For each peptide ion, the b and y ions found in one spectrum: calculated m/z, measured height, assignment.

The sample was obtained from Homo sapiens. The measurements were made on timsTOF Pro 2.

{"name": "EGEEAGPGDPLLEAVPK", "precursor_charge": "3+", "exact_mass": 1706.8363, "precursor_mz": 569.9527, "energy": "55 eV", "peak_mz": [187.071,244.166,316.114,343.234,414.271,543.314,573.215,656.398,769.482,866.535,981.562], "intensity": [523,999,181,314,552,704,438,181,276,238,485], "ion": ["b2","y2","b3","y3","y4","y5","b6","y6","y7","y8","y9"]}

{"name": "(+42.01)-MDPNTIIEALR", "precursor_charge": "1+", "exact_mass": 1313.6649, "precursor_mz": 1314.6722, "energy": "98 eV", "peak_mz": [288.203,289.085,359.240,386.138,488.283,500.181,601.229,601.367,714.313,714.451,815.499,827.397,929.541,1026.594], "intensity": [86,125,653,269,304,242,714,140,49,91,101,23,50,999], "ion": ["y2","b2","y3","b3","y4","b4","b5","y5","b6","y6","y7","b7","y8","y9"]}

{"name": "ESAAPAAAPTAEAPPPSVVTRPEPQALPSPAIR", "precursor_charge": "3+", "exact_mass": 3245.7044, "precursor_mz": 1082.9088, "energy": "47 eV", "peak_mz": [175.119,359.156,456.209,456.293,527.246,598.283,640.378,669.320,753.462,766.931,816.465,824.499,865.999,958.042,1006.568,1049.610,1055.094,1090.613,1155.134,1190.653,1241.177,1275.706,1289.703,1325.222,1360.740,1396.259,1444.785,1515.822], "intensity": [465,435,257,534,841,623,821,228,495,574,791,237,504,999,663,406,722,732,544,544,554,317,959,326,465,692,752,435], "ion": ["y1","b4","b5","y4","b6","b7","y6","b8","y7","y14^2","y15^2","y8","y16^2","y18^2","y19^2","y10","y20^2","y21^2","y22^2","y23^2","y24^2","y12","y25^2","y26^2","y27^2","y28^2","y29^2","y31^2"]}

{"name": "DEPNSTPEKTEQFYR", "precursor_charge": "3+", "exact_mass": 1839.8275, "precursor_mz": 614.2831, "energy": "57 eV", "peak_mz": [245.077,338.182,342.130,485.251,486.251,599.299,613.309,649.822,742.352,750.360,752.334,798.886,843.400,971.495,998.443,1100.537,1197.590,1298.638,1385.670,1499.713], "intensity": [549,450,185,604,542,660,746,561,999,549,259,314,586,598,413,475,980,327,55,278], "ion": ["b2","y2","b3","y3","y7^2","y9^2","y4","y10^2","y5","y12^2","b13^2","y13^2","y6","y7","b9","y8","y9","y10","y11","y12"]}